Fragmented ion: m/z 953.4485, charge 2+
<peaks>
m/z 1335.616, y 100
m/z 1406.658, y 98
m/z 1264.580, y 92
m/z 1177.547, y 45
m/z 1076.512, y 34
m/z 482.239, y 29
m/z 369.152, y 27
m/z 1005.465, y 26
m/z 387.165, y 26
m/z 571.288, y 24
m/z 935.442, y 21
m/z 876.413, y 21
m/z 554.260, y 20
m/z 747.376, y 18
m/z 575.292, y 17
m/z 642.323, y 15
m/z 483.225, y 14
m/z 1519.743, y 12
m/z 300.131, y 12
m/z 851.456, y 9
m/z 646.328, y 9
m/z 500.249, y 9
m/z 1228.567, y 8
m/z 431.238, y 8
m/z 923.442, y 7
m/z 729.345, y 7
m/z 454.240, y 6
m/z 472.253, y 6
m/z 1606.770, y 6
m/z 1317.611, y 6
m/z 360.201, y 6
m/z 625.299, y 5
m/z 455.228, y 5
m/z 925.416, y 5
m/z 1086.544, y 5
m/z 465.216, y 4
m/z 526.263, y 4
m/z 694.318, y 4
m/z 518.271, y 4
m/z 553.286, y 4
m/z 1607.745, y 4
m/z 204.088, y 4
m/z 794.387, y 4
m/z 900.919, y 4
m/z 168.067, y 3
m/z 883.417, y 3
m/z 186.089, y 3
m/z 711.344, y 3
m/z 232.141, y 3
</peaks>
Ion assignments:
y2 +GR	232.141
y3 +Q	360.201
y4 +A	431.238
y5 +S	518.271
y6 +G	575.292
y7 +A	646.328
y8 +T	747.376
y9 +E	876.413
y10 +E	1005.465
y11 +A	1076.512
y12 +T	1177.547
y13 +S	1264.580
y14 +A	1335.616
y15 +A	1406.658
y16 +L	1519.743
y17 +S	1606.770
b2 +(cam)-AG	186.089
b3 +N	300.131
b4 +S	387.165
b5 +L	500.249
b6 +A	571.288
b7 +A	642.323
y14-H2O	1317.611
b4-H2O	369.152
b5-H2O	482.239
b5-NH3	483.225
b6-NH3	554.260
b7-NH3	625.299
b8-H2O	711.344
a5	472.253
Leading candidate: (cam)-AGNSLAASTAEETAGSAQGR
Posterior probability: 0.50

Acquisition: The sample was prepared from Homo sapiens. Sample conditions: material: laser-microdissected glomeruli (FFPE kidney biopsy); clinical group: C3 glomerulonephritis. The digestion used trypsin.